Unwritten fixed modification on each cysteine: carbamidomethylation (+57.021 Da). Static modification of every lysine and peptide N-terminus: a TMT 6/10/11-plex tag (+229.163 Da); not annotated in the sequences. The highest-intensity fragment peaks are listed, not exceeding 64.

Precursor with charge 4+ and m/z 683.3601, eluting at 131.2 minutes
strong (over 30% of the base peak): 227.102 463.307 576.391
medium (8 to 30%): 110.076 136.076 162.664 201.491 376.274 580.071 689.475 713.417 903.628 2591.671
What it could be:
1. TWTLCGT[Phospho]PEYLAPEIILSK [speculative, 20%]
2. TWT[Phospho]LCGTPEYLAPEIILSK [speculative, 20%]
3. T[Phospho]WTLCGTPEYLAPEIILSK [speculative, 10%]
4. TWTLCGTPEY[Phospho]LAPEIILSK [speculative, 10%]
These differ only in where the modification sits.
Assigned peaks (best match): immonium Y 136.076, int. PE 227.102, y1 376.274, y2 463.307, y3 576.391, y4 689.475, b4-18 713.417

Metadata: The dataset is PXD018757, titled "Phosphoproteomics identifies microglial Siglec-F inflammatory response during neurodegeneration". Source organism: Mus musculus. Conditions of this sample: method: TMT labelled, phosphopeptide enrichment, LC-MS/MS. The peptides come from proteins digested with trypsin. Method used for fragmentation: HCD.